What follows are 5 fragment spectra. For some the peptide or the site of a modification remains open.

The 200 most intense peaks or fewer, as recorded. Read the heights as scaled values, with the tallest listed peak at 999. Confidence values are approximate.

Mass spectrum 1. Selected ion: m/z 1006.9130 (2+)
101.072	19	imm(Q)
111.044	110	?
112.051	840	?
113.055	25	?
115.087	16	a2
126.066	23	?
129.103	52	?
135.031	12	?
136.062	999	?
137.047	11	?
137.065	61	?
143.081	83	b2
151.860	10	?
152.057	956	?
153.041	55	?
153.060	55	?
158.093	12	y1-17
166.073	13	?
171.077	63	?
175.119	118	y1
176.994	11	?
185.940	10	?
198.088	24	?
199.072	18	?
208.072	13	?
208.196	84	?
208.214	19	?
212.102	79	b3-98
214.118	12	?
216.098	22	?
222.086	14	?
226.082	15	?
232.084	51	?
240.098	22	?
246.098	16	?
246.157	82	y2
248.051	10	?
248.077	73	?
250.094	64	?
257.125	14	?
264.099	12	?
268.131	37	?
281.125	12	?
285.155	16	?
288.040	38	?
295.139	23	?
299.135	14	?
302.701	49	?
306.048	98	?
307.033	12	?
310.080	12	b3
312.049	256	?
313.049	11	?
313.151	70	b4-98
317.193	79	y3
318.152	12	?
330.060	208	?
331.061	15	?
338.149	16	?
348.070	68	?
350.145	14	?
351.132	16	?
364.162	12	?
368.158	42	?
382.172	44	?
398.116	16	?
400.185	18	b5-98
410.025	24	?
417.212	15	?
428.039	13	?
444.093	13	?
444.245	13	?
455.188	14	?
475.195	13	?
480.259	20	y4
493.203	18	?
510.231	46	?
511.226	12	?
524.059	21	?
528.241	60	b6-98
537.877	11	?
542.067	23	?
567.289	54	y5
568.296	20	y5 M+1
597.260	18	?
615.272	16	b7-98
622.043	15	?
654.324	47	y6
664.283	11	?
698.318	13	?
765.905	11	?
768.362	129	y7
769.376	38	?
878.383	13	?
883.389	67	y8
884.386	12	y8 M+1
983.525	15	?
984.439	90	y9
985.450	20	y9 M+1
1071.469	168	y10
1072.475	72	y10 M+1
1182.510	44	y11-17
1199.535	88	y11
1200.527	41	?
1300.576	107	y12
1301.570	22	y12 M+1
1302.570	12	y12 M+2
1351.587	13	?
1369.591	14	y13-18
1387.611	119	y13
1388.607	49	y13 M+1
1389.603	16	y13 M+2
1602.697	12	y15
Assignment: AAS[+79.9663]TSQSTQSTDNSSYAAR, fairly high
Matched intensity: 26%; Backbone bonds with an ion: 16 of 18; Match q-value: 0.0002; From protein: C2H2-type domain-containing protein (NCU07846, U9WGD4)

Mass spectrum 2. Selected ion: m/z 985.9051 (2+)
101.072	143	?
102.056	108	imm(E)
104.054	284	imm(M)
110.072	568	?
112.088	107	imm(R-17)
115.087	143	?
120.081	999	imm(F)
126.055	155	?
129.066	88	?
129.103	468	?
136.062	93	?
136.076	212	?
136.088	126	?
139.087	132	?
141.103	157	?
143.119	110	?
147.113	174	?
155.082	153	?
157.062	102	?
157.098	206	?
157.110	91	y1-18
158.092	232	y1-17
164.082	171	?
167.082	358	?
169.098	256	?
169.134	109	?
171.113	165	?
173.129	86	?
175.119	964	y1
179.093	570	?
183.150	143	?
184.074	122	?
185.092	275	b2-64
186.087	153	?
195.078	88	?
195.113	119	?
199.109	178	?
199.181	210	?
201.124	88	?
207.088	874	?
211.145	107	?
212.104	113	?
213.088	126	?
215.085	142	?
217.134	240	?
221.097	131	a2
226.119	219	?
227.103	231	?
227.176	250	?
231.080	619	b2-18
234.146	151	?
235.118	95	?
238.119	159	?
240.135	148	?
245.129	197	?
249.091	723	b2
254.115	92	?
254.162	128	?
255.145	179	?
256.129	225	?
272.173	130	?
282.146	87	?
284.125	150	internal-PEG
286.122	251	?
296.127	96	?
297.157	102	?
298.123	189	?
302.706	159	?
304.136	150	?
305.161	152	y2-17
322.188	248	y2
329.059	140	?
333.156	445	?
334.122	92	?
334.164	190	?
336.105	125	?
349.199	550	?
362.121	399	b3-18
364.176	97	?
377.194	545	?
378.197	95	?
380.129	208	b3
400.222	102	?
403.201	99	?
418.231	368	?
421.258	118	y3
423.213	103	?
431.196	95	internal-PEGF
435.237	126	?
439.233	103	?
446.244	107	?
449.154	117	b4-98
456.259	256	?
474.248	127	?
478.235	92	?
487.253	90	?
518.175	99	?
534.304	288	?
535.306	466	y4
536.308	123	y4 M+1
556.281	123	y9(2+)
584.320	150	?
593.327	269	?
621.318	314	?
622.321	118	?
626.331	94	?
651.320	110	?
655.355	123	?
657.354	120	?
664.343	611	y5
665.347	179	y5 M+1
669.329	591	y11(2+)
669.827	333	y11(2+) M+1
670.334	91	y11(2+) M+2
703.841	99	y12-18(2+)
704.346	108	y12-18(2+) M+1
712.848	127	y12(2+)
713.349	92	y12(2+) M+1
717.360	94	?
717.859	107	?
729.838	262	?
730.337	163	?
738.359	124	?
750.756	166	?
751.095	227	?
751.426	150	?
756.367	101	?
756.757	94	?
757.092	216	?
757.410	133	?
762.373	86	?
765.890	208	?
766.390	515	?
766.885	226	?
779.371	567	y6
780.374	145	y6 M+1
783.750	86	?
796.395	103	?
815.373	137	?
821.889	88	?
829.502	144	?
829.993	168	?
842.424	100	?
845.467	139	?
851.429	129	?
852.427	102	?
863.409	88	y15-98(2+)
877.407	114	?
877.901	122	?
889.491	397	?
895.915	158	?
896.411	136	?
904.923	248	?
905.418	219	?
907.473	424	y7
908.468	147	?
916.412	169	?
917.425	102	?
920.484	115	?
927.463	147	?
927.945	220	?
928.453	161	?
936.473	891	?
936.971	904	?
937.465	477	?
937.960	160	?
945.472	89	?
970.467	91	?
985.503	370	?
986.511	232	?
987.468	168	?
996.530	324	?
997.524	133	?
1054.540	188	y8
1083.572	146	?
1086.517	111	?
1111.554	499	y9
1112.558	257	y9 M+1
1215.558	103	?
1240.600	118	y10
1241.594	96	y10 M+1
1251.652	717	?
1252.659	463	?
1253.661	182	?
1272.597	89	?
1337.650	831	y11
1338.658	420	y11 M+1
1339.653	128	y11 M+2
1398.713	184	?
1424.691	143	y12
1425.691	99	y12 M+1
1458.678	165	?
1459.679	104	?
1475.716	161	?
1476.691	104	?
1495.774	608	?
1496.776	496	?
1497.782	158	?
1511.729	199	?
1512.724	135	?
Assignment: M[+15.9949]TMS[+79.9663]SPEGFKDENVFR, low / M[+15.9949]TMSS[+79.9663]PEGFKDENVFR, low / M[+15.9949]T[+79.9663]MSSPEGFKDENVFR, very low
Same sequence; the site is what is uncertain.
From protein: glucokinase (NCU00575, Q7SF75)

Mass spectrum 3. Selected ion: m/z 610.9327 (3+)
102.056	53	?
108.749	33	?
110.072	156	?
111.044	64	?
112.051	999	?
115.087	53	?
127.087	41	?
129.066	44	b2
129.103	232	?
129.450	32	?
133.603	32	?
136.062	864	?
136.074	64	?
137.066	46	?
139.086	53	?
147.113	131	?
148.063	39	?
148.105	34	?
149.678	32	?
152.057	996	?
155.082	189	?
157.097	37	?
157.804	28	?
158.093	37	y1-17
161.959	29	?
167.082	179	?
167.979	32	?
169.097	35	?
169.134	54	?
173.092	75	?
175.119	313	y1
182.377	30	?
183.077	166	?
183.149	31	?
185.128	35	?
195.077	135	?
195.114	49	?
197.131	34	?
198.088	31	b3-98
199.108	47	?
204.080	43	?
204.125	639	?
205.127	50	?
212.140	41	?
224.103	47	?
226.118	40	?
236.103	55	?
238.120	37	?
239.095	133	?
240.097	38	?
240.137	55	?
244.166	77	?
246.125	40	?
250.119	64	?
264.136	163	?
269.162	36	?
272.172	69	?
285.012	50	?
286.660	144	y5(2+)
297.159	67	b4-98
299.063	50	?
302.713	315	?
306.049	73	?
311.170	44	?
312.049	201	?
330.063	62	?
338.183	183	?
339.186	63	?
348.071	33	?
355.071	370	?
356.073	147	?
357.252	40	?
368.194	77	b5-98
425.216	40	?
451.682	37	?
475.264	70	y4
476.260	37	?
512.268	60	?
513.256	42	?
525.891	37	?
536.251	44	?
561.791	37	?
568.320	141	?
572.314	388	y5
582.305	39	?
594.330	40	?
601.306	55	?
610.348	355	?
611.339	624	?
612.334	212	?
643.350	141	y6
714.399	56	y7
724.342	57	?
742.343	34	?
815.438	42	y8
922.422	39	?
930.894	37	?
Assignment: AGS[+79.9663]VAPSAS[+79.9663]GATAAPVNSR, low / AGS[+79.9663]VAPS[+79.9663]ASGATAAPVNSR, very low / AGSVAPS[+79.9663]AS[+79.9663]GATAAPVNSR, very low
Same sequence; the site is what is uncertain.
From protein: Nuclear condensin complex subunit 3 (NCU06216, Q7SBA7)

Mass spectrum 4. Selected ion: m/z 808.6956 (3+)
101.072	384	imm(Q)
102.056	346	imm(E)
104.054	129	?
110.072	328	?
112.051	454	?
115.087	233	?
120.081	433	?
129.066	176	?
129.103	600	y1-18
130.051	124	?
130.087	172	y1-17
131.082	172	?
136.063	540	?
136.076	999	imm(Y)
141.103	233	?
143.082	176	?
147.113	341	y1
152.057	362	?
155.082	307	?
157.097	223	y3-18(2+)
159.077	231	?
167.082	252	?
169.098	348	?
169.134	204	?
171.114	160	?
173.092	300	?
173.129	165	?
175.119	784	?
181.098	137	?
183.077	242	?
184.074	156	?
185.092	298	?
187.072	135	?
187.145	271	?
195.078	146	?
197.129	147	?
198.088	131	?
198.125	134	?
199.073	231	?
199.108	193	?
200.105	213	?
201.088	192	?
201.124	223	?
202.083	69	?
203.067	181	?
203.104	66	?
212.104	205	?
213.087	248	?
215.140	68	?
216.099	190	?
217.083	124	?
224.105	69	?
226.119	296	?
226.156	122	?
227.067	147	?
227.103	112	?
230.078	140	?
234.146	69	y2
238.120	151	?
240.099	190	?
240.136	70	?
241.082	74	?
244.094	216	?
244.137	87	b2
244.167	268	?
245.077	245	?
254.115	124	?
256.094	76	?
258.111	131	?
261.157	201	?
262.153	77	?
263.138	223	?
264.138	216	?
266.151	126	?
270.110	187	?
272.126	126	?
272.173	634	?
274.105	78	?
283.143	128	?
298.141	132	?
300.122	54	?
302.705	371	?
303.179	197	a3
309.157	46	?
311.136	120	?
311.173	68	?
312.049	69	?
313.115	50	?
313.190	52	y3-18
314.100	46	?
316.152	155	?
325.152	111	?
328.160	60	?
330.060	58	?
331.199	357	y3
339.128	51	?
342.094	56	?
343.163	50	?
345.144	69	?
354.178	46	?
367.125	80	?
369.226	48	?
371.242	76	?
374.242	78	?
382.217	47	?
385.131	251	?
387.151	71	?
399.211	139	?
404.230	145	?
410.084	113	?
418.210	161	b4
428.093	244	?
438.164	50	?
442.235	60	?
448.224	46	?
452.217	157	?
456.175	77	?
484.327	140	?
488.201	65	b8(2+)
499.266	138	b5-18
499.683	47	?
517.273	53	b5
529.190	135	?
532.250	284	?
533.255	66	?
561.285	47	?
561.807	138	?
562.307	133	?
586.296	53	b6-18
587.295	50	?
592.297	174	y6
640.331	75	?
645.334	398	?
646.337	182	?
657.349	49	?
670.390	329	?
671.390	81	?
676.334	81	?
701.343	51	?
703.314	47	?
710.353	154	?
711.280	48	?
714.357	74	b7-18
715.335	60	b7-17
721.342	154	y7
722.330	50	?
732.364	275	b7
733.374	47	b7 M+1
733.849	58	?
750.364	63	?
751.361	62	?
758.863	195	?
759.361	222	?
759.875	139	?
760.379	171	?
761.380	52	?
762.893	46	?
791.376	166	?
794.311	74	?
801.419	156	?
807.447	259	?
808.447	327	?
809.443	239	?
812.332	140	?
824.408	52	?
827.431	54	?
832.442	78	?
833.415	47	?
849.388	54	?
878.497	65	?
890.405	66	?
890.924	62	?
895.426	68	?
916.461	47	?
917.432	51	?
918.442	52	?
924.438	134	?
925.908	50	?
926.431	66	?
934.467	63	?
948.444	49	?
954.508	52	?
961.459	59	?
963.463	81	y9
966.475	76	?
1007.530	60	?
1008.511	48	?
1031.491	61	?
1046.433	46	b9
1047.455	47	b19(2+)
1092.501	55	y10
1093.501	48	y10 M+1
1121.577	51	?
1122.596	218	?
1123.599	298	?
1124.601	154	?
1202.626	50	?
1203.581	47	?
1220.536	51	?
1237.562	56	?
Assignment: RSSSVSQY[+79.9663]ASAQEEIESSSPSK, low / RSSSVSQYAS[+79.9663]AQEEIESSSPSK, very low / RSSSVS[+79.9663]QYASAQEEIESSSPSK, very low / RSSS[+79.9663]VSQYASAQEEIESSSPSK, very low
Same sequence; the site is what is uncertain.
From protein: Sulfate transporter (NCU02632, Q7SDH8)

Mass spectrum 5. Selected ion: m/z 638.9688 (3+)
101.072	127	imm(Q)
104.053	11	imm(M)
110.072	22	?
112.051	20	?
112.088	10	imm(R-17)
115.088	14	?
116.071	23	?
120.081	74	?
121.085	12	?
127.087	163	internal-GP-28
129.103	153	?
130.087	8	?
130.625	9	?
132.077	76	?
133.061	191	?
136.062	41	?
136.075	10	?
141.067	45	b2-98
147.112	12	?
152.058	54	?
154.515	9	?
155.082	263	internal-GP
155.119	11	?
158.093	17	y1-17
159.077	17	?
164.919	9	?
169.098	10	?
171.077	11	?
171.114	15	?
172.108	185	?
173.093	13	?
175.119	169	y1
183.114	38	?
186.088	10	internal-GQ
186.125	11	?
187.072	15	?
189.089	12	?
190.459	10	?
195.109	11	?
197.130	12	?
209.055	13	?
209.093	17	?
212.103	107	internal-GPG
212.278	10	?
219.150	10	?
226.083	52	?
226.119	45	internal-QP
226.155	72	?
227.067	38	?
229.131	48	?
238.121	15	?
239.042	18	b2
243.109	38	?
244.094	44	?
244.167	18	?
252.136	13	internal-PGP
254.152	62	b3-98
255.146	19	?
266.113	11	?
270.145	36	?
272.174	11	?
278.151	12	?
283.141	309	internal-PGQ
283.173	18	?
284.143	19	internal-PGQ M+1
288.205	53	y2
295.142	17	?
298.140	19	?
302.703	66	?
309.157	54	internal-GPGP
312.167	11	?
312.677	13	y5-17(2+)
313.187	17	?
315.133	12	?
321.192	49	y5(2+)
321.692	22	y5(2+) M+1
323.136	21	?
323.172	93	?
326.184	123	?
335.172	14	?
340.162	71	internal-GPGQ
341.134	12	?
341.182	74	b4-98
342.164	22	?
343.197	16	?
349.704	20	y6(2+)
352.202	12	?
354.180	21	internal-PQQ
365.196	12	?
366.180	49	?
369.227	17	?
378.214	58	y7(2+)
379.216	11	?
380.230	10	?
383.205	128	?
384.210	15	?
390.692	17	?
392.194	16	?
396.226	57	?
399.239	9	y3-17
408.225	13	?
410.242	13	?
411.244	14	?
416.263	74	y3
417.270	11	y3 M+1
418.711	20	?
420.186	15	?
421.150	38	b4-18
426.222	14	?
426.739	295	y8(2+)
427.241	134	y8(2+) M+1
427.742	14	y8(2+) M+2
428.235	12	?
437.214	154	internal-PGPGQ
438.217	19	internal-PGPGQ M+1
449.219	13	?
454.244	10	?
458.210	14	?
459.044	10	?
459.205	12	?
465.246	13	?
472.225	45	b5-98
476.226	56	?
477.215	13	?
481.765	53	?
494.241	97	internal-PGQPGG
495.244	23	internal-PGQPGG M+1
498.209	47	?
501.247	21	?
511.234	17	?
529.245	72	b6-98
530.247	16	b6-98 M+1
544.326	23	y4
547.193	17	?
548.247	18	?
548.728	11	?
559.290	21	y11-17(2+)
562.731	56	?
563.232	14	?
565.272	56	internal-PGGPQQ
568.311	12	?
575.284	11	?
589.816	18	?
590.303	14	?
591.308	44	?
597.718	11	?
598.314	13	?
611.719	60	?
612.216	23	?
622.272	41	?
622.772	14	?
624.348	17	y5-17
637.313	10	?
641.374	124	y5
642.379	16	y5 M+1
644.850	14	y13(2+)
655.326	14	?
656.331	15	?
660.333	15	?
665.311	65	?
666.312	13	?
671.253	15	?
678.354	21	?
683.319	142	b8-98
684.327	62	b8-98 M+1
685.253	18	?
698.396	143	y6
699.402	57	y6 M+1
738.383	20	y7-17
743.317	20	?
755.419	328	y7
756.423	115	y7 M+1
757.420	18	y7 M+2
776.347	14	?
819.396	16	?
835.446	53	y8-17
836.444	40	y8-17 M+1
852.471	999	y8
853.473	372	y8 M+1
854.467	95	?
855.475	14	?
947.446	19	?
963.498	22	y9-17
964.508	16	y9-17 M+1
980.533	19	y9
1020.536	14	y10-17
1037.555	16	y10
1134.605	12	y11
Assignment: AS[+79.9663]LSMGPGPGQPGGPQQIR, medium / ASLS[+79.9663]MGPGPGQPGGPQQIR, very low
Same sequence; the site is what is uncertain.
From protein: Fungal specific transcription factor (col-26, Q1K639)

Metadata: Taxon: Neurospora crassa. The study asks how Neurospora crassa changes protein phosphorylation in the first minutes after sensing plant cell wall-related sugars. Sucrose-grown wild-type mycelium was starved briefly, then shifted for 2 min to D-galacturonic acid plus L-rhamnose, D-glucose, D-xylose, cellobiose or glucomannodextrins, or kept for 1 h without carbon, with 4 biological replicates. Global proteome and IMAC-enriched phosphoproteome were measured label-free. Proteolytic enzyme: trypsin. MS instrument: Q Exactive.